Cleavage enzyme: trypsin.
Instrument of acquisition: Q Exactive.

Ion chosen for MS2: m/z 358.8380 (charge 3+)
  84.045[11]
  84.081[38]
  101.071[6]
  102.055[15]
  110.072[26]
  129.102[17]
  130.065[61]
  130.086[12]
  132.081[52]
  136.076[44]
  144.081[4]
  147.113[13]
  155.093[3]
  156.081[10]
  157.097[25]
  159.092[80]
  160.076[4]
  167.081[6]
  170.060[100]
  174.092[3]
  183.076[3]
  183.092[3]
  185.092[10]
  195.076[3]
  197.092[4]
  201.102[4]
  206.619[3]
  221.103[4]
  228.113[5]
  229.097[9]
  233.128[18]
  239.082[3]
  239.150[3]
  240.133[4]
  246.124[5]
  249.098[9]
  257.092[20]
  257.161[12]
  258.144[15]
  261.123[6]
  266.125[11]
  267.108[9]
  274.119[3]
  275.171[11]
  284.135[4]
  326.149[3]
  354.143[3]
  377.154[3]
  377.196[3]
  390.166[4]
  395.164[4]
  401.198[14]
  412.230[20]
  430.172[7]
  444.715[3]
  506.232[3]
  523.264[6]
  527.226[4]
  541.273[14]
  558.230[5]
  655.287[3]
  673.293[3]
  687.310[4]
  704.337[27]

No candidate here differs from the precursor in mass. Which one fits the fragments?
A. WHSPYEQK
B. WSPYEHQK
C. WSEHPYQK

It is B, WSPYEHQK. b and y ions with a match: 3 for A, 9 for B and 5 for C.

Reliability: very high
Marked peaks:
y1	147.113
y2	275.171
y3	412.230
y3 2+	206.619
y4	541.273
y5	704.337
y6 2+	401.198
y7 2+	444.715
b2	274.119
y1-H2O	129.102
y1-NH3	130.086
y2-H2O	257.161
y2-NH3	258.144
y4-H2O	523.264
y5-NH3	687.310
a2	246.124
internal PYE	390.166
internal YEH	430.172
internal PYEH	527.226
internal YEHQ	558.230
internal PYEHQ	655.287
E-H2O immonium	84.045
K-NH3 immonium	84.081
Q immonium	101.071
E immonium	102.055
H immonium	110.072
Y immonium	136.076
W immonium	159.092